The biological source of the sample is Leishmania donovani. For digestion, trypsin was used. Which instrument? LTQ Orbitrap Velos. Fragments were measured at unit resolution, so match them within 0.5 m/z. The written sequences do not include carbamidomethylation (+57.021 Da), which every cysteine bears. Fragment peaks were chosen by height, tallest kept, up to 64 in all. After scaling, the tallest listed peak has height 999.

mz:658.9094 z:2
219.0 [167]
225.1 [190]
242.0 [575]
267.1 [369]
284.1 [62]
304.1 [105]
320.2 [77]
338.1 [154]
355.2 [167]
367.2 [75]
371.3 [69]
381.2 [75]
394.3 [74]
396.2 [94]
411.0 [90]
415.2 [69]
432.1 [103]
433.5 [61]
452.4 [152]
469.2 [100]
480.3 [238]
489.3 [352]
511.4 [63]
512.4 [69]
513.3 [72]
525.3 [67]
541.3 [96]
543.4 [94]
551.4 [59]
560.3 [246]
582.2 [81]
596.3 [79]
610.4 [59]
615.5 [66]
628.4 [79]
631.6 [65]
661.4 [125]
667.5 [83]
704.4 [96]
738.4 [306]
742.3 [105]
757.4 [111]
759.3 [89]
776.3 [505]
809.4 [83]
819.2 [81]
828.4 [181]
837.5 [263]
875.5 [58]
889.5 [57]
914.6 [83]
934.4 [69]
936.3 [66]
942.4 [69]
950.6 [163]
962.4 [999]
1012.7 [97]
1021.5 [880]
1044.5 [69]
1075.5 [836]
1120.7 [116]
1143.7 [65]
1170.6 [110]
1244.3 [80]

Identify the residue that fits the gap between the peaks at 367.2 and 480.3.
The gap is 113.1, which matches leucine or isoleucine (L/I), residue mass 113.1.

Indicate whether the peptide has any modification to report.
The answer is no.

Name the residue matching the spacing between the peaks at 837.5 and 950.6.
The separation is 113.1, consistent with leucine or isoleucine (L/I) at residue mass 113.1.

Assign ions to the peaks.
1021.5 is y11, 738.4 is y8, 837.5 is y9, 480.3 is b5, 950.6 is y10, 1120.7 is y12, 1170.6 is b13, 667.5 is y7, 596.3 is y6, 367.2 is b4, 371.3 is y4-NH3, 525.3 is y5, 511.4 is y11^2, 551.4 is a6

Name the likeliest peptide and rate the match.
1) VPVAIVAAAHAAVK: 0.99

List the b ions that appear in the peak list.
b4, b5 and b13.

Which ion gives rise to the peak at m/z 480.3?
m/z 480.3 represents b5, namely the first 5 residues (VPVAI), charge 1+.

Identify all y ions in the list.
y5, y6, y7, y8, y9, y10, y11 and y12.